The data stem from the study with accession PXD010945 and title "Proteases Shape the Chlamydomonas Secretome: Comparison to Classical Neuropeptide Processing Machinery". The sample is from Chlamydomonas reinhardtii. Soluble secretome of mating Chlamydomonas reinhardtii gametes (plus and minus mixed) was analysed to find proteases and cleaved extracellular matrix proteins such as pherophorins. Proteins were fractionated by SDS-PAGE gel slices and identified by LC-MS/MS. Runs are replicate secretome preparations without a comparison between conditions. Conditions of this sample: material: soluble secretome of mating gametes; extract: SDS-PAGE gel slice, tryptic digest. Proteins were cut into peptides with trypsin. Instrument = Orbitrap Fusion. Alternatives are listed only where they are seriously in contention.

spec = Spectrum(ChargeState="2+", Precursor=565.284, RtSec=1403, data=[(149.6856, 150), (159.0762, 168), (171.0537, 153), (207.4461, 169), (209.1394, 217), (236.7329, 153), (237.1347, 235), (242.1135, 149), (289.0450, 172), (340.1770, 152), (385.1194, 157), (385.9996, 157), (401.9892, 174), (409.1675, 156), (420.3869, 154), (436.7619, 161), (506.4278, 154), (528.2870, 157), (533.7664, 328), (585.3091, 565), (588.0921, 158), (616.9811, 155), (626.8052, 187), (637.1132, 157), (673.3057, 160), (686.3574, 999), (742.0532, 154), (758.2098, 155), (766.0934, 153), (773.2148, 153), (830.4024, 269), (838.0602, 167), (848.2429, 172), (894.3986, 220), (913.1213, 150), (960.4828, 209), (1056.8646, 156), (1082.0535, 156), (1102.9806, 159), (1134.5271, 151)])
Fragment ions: a2 (159.0762), y6 (528.2870), y7 (585.3091), y8 (686.3574)
Top hit: GETGVTGPGAGAR (probable, 90%)
Chemical formula: C45H76N16O18 | Monoisotopic mass: 1128.5523 Da | Share of listed intensity explained: 23% | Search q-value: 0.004 | Protein's organism: Chlamydomonas reinhardtii